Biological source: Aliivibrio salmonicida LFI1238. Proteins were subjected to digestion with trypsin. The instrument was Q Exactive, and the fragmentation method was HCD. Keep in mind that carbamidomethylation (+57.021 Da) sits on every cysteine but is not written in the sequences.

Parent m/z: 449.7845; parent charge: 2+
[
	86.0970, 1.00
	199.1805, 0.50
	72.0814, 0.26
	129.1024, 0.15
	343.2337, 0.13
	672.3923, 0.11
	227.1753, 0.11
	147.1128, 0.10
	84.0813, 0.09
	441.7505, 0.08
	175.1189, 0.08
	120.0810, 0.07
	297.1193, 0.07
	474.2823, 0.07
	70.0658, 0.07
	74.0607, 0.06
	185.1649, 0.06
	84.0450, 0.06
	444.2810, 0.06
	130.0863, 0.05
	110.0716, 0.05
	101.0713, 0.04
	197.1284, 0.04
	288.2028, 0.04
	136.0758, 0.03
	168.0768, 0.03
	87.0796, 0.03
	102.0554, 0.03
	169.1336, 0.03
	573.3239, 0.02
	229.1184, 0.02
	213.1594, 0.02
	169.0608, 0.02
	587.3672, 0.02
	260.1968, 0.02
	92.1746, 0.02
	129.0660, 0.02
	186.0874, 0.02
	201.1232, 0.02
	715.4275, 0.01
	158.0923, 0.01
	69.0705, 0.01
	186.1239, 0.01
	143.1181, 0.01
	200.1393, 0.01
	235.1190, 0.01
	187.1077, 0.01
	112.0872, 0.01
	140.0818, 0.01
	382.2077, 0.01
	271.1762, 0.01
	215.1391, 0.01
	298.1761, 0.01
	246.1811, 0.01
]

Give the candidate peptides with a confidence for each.
LIVETPVK
Posterior probability: 0.99

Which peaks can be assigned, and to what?
147.1128	y1
246.1811	y2
343.2337	y3
444.2810	y4
573.3239	y5
672.3923	y6
227.1753	b2
129.1024	y1-H2O
130.0863	y1-NH3
199.1805	a2
169.1336	int(PV-CO)
185.1649	int(IV-CO)
197.1284	int(PV)
201.1232	int(VE-CO)
213.1594	int(IV)
229.1184	int(VE)
298.1761	int(TPV)
70.0658	P immonium
72.0814	V immonium
74.0607	T immonium
84.0450	E-H2O immonium
84.0813	K-NH3 immonium
86.0970	L/I immonium
102.0554	E immonium